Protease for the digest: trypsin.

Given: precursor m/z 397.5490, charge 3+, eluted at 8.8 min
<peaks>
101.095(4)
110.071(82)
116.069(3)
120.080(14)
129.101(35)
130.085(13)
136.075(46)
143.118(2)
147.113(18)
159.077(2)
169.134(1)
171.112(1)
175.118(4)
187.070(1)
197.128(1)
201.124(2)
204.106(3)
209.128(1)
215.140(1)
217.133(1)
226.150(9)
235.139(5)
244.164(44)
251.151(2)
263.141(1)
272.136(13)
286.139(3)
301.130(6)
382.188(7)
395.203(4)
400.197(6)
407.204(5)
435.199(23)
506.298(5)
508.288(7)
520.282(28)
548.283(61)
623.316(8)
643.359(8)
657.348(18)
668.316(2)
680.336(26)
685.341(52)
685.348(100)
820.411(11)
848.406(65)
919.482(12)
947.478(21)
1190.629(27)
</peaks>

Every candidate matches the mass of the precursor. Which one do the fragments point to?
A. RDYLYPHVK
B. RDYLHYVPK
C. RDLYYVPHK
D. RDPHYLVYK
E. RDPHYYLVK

B
Count the b and y ions that match: 5 for A, 10 for B, 4 for C, 2 for D and 2 for E.

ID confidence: secure
Labelled peaks:
- immonium H, 110.071
- y_1-H2O, 129.101
- y_1-NH3, 130.085
- immonium Y, 136.075
- y_1, 147.113
- int. VP-CO, 169.134
- int. VP, 197.128
- y_2, 244.164
- int. LH, 251.151
- int. YV, 263.141
- b_2, 272.136
- int. HY, 301.130
- int. HYV, 400.197
- a_3, 407.204
- b_3, 435.199
- y_4, 506.298
- b_4, 548.283
- y_5, 643.359
- a_5, 657.348
- b_5-NH3, 668.316
- b_5, 685.341
- a_6, 820.411
- b_6, 848.406
- a_7, 919.482
- b_7, 947.478
- precursor, 1190.629